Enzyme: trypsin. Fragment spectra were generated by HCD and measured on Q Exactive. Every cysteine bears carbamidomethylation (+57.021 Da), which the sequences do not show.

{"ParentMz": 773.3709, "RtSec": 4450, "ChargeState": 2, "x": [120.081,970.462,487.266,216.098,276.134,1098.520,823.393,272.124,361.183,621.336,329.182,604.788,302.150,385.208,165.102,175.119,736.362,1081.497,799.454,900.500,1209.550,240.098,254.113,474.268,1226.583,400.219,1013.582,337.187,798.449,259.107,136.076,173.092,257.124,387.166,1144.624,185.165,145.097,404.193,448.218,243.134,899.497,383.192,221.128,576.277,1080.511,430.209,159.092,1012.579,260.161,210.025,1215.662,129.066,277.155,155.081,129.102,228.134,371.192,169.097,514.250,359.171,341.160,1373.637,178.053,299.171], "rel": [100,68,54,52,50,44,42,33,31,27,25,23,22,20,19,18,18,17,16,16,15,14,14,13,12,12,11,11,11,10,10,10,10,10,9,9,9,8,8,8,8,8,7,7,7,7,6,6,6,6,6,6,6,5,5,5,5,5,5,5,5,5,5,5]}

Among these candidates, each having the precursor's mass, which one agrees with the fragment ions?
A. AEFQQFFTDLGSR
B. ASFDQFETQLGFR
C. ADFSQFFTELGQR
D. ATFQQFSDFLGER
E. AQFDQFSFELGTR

D, namely ATFQQFSDFLGER.

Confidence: firm, 99%
Matched peaks:
120.081,imm. F
145.097,a2
155.081,b2-H2O
173.092,b2
175.119,y1
257.124,internal-QQ
276.134,internal-FQ
302.150,b3-H2O
361.183,y3
404.193,internal-FQQ
430.209,b4-H2O
448.218,b4
474.268,y4
576.277,b5
604.788,y10-H2O 2+
621.336,y5
736.362,y6
823.393,y7
970.462,y8
1080.511,y9-H2O
1081.497,y9-NH3
1098.520,y9
1209.550,y10-NH3
1226.583,y10
1373.637,y11
Another precursor seems to contribute: TNLAMITPTIPGWK, charge 2, m/z 771.92; its peaks: b2 216.098, b3 329.182, b4 400.219, y4 487.266, y7 798.449, y8 899.497, y9 1012.579